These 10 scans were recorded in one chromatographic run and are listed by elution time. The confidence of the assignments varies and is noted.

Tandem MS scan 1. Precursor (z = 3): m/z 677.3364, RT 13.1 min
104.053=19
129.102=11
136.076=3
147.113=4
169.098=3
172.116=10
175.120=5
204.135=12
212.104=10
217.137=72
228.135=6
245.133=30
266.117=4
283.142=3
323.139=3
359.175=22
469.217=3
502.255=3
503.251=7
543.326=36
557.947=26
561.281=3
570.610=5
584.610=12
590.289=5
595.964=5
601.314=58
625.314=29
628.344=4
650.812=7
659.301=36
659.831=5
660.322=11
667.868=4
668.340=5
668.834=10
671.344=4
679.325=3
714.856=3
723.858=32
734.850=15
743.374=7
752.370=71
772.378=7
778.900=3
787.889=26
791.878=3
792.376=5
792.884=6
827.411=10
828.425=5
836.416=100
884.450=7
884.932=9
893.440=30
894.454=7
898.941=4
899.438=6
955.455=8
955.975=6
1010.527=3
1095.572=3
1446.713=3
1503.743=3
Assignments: [(104.053, "imm M"), (129.102, "y1-18"), (147.113, "y1"), (169.098, "internal PA"), (204.135, "y2"), (212.104, "internal NP"), (217.137, "a2"), (228.135, "internal IN"), (245.133, "b2"), (283.142, "internal NPA"), (359.175, "b3"), (503.251, "y5"), (557.947, "y16(3+)"), (595.964, "y17(3+)"), (714.856, "y13-18(2+)"), (723.858, "y13(2+)"), (752.370, "y14(2+)"), (787.889, "y15(2+)"), (827.411, "y16-18(2+)"), (836.416, "y16(2+)"), (884.450, "y8-17"), (884.932, "y17-17(2+)"), (893.440, "y17(2+)"), (1446.713, "y13"), (1503.743, "y14")]
Putative peptide: MINPAGPTH(+15.99)GHEIRPSDGK
How sure: toss-up
Other possibilities: MINPAGP(+15.99)THGHEIRPSDGK, long shot; MINPAGPTHGH(+15.99)EIRPSDGK, long shot
Same sequence; the site is what is uncertain.

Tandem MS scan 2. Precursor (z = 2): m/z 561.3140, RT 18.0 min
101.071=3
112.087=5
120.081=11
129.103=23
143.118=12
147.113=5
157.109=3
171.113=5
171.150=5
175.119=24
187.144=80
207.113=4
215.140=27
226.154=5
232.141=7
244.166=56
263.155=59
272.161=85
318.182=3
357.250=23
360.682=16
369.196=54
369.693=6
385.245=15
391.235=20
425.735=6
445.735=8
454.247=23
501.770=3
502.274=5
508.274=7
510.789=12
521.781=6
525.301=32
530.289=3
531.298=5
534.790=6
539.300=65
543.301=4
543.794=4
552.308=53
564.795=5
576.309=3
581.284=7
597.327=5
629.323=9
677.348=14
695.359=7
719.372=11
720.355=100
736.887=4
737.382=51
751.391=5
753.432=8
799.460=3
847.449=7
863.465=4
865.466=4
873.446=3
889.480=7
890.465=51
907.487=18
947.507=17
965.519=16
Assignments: [(112.087, "imm R-17"), (143.118, "internal IG-28"), (157.109, "y1-18"), (171.113, "internal IG"), (175.119, "y1"), (187.144, "a2"), (215.140, "b2"), (232.141, "y2"), (244.166, "a3"), (272.161, "b3"), (357.250, "a4"), (360.682, "y6-17(2+)"), (369.196, "y3"), (385.245, "b4"), (425.735, "y7(2+)"), (445.735, "y8-17(2+)"), (454.247, "y8(2+)"), (502.274, "y9-17(2+)"), (508.274, "y4-17"), (510.789, "y9(2+)"), (525.301, "y4"), (552.308, "prec-18(2+)"), (597.327, "b6"), (719.372, "y6-18"), (720.355, "y6-17"), (737.382, "y6"), (753.432, "b7"), (889.480, "y8-18"), (890.465, "y8-17"), (907.487, "y8"), (947.507, "b9")]
Putative peptide: TIGIPDRHGR
How sure: near certain
Other possibilities: none

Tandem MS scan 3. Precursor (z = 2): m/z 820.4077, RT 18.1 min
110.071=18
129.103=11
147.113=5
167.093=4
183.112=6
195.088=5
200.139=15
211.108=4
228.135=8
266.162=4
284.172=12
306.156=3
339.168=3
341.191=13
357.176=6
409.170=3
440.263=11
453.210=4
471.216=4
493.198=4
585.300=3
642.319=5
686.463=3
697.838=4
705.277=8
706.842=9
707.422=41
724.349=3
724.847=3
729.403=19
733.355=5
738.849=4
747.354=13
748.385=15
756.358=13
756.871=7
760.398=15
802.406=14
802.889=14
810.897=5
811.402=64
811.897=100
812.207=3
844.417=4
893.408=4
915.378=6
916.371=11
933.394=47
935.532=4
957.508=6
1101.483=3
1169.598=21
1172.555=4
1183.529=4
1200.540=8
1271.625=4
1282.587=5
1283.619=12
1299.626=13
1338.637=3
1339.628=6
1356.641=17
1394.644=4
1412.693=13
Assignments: [(110.071, "imm H"), (129.103, "y1-18"), (147.113, "y1"), (167.093, "internal GH-28"), (195.088, "internal GH"), (200.139, "a2"), (211.108, "b2-17"), (228.135, "b2"), (266.162, "y2-18"), (284.172, "y2"), (339.168, "b3-18"), (341.191, "y3"), (357.176, "b3"), (440.263, "y4"), (453.210, "b4-18"), (471.216, "b4"), (585.300, "y11(2+)"), (642.319, "y12(2+)"), (697.838, "y13-18(2+)"), (706.842, "y13(2+)"), (707.422, "y7"), (738.849, "b14-17(2+)"), (747.354, "b14(2+)"), (811.402, "prec-18(2+)"), (811.897, "prec-17(2+)"), (844.417, "y8"), (915.378, "b8-18"), (916.371, "b8-17"), (933.394, "b8"), (957.508, "y9"), (1101.483, "b10"), (1169.598, "y11"), (1172.555, "a11"), (1183.529, "b11-17"), (1200.540, "b11"), (1271.625, "a12"), (1282.587, "b12-17"), (1283.619, "y12"), (1299.626, "b12"), (1338.637, "b13-18"), (1339.628, "b13-17"), (1356.641, "b13"), (1394.644, "y13-18"), (1412.693, "y13")]
Putative peptide: QVENPDLDPAVVGHK with a sodium ion in place of a proton (+21.982 Da) (unlocalised)
How sure: very likely
Other possibilities: none

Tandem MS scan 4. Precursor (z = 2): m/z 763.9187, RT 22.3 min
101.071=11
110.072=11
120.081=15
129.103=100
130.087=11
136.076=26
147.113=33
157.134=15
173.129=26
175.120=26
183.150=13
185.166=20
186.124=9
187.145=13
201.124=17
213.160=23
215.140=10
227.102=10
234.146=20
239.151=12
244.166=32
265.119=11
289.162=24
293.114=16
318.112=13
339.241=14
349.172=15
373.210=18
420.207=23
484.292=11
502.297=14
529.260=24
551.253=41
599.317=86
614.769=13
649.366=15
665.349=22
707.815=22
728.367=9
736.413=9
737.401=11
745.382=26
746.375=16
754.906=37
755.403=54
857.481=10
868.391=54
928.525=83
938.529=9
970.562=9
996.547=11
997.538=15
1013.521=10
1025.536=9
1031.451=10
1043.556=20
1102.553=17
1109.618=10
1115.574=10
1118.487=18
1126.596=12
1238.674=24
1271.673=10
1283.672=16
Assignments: [(175.120, "y1"), (239.151, "b2-17"), (289.162, "y2"), (484.292, "b4"), (599.317, "b5"), (754.906, "prec-18(2+)"), (755.403, "prec-17(2+)"), (928.525, "y8"), (996.547, "b9"), (1025.536, "y9-18"), (1043.556, "y9"), (1109.618, "b10"), (1238.674, "b11"), (1271.673, "y11")]
Putative peptide: VRVEN(+0.98)GNLIIENR
How sure: near certain
Other possibilities: none

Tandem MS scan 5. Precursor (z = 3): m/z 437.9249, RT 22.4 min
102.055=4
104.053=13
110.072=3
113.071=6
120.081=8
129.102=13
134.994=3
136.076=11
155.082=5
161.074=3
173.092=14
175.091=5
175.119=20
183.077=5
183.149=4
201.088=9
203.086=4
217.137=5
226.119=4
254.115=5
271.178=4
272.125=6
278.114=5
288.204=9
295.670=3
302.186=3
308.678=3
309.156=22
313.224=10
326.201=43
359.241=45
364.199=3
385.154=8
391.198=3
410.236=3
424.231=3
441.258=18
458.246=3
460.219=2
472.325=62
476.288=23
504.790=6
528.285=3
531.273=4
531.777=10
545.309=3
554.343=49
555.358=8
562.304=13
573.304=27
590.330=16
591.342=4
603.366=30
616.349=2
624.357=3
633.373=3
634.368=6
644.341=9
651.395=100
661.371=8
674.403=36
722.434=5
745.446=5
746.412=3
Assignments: [(110.072, "imm H"), (136.076, "imm Y"), (175.119, "y1"), (271.178, "y2-17"), (278.114, "internal YN"), (288.204, "y2"), (295.670, "b5(2+)"), (313.224, "b3"), (326.201, "y5(2+)"), (364.199, "internal PLH(+15.99)"), (391.198, "internal LYN"), (424.231, "y3-17"), (441.258, "y3"), (476.288, "b4"), (554.343, "y4"), (573.304, "b5-17"), (590.330, "b5"), (633.373, "a6"), (634.368, "y5-17"), (644.341, "b6-17"), (651.395, "y5"), (661.371, "b6"), (722.434, "y6")]
Putative peptide: KALYNAPLH(+15.99)LR
How sure: likely
Other possibilities: none

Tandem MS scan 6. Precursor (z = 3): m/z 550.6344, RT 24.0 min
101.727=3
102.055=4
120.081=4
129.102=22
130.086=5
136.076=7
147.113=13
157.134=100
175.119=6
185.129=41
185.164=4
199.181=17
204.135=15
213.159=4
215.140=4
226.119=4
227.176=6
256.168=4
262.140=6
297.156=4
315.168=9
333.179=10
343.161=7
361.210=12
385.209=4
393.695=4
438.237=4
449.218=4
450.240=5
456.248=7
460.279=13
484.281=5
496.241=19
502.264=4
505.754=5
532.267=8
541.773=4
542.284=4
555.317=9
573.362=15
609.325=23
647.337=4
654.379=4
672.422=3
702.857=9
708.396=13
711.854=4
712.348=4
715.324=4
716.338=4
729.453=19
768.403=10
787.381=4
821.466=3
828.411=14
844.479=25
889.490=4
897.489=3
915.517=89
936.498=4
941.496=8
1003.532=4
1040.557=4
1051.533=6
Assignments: [(102.055, "imm E"), (129.102, "y1-18"), (130.086, "y1-17"), (136.076, "imm Y"), (147.113, "y1"), (199.181, "a2"), (204.135, "y2"), (227.176, "b2"), (315.168, "y3-18"), (333.179, "y3"), (496.241, "y4"), (609.325, "y5"), (647.337, "y11(2+)"), (702.857, "y12-18(2+)"), (708.396, "y6"), (711.854, "y12(2+)"), (768.403, "y13(2+)"), (828.411, "b7"), (936.498, "y8"), (941.496, "b8"), (1040.557, "b9"), (1051.533, "y9")]
Putative peptide: ILENKDDIVLYEGK at M+1
How sure: near certain
Other possibilities: none

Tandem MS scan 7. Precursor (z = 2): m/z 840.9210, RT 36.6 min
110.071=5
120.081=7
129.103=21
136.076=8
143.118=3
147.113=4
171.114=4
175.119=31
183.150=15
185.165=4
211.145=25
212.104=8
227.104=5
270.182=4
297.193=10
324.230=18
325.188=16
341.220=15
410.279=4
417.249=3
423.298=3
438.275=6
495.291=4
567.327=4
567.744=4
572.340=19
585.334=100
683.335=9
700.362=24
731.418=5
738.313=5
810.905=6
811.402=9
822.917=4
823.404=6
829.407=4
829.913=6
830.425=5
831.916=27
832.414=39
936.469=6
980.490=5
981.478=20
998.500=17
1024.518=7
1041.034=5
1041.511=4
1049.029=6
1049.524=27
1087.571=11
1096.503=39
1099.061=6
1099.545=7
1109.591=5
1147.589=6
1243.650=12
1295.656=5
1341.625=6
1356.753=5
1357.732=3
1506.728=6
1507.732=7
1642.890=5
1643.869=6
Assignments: no ion series assigned
Putative peptide: unidentified

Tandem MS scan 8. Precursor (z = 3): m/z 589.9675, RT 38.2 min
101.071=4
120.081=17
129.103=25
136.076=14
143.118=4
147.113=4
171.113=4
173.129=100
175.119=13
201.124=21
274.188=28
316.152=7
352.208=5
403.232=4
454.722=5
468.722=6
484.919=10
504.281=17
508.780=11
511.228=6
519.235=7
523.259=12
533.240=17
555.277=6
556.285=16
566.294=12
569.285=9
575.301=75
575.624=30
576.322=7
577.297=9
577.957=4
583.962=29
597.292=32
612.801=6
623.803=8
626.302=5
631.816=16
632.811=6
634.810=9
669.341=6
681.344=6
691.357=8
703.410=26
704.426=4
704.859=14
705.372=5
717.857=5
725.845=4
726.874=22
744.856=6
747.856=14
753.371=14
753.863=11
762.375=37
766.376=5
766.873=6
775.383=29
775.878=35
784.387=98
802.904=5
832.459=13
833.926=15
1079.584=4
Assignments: [(143.118, "internal AV-28"), (171.113, "internal AV"), (173.129, "a2"), (175.119, "y1"), (201.124, "b2"), (274.188, "y2"), (316.152, "b3"), (352.208, "y6(2+)"), (403.232, "y3"), (484.919, "y13(3+)"), (504.281, "y4"), (523.259, "y14(3+)"), (556.285, "y15(3+)"), (583.962, "prec-18(3+)"), (597.292, "b11(2+)"), (623.803, "b12-18(2+)"), (626.302, "y11-17(2+)"), (632.811, "b12(2+)"), (634.810, "y11(2+)"), (691.357, "y12(2+)"), (703.410, "y6"), (726.874, "y13(2+)"), (747.856, "b14(2+)"), (775.383, "y14-18(2+)"), (775.878, "y14-17(2+)"), (784.387, "y14(2+)"), (832.459, "y7"), (833.926, "y15(2+)")]
Putative peptide: TVDALDAVLEKATEVR + a calcium ion in place of two protons (+37.947 Da) (site open)
How sure: very likely
Other possibilities: none

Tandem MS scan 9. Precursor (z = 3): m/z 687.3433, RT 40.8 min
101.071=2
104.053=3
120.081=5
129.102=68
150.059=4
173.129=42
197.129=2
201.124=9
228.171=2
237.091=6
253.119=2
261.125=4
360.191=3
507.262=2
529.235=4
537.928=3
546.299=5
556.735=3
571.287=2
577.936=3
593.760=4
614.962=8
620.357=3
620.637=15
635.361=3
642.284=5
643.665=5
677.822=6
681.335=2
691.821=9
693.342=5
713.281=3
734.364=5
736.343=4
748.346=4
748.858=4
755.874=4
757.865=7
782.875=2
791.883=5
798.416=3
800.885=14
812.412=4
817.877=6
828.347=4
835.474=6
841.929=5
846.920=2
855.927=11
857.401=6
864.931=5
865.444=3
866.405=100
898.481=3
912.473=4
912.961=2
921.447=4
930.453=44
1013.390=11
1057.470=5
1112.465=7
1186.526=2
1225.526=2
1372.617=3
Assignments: [(101.071, "imm Q"), (104.053, "imm M"), (120.081, "imm F"), (150.059, "y1"), (173.129, "a2"), (201.124, "b2"), (237.091, "y2"), (360.191, "internal PYV"), (507.262, "internal PYVF"), (546.299, "y5"), (577.936, "y15(3+)"), (620.637, "y16(3+)"), (681.335, "prec-18(3+)"), (713.281, "y6"), (748.858, "b13-18(2+)"), (757.865, "b13(2+)"), (835.474, "b7"), (846.920, "b15-18(2+)"), (855.927, "b15(2+)"), (912.473, "b16(2+)"), (921.447, "y16-18(2+)"), (930.453, "y16(2+)"), (1013.390, "y9"), (1112.465, "y10"), (1372.617, "y12")]
Putative peptide: TVKPYVFIVGQDEPVISM plus a calcium ion in place of two protons (+37.947 Da), site not determined
How sure: very likely
Other possibilities: none

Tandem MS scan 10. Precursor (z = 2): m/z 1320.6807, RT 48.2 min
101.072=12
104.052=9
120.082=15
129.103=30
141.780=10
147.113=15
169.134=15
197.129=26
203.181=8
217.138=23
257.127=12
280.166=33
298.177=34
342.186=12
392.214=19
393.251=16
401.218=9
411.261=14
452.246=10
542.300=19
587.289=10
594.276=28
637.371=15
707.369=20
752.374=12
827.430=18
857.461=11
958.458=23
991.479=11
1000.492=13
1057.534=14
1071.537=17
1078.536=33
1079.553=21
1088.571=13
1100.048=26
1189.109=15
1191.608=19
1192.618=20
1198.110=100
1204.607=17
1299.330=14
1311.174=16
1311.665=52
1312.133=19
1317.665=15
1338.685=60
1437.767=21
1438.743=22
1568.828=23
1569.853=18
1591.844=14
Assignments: [(104.052, "imm M"), (120.082, "imm F"), (129.103, "y1-18"), (147.113, "y1"), (169.134, "internal PV-28"), (197.129, "internal PV"), (217.138, "a2"), (280.166, "internal PVT-18"), (298.177, "internal PVT"), (342.186, "b3"), (392.214, "y4"), (411.261, "internal IPVT"), (542.300, "b5"), (594.276, "y6"), (637.371, "b6-18"), (707.369, "y7"), (1000.492, "b9"), (1071.537, "b10"), (1078.536, "y10"), (1100.048, "y20(2+)"), (1189.109, "y22-18(2+)"), (1191.608, "y11"), (1192.618, "y11 iso1"), (1198.110, "y22(2+)"), (1311.174, "prec-18(2+)"), (1311.665, "prec-17(2+)"), (1338.685, "y12"), (1437.767, "y13"), (1568.828, "y14")]
Putative peptide: MIPVTISEEAMVFINEKISDTGSK at M+1
How sure: near certain
Other possibilities: none

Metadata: The study covers Nitratidesulfovibrio vulgaris str. Hildenborough and Methanococcus maripaludis S2. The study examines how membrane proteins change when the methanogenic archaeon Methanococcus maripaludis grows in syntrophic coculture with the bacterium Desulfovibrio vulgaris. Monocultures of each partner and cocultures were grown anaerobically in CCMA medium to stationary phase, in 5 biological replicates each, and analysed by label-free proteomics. Sample details: treatment: monoculture; material: whole cells; medium: CCMA medium, anaerobic, 37 °C; time: stationary phase. Digestion: trypsin. Instrument and fragmentation method: Orbitrap Exploris 480, HCD.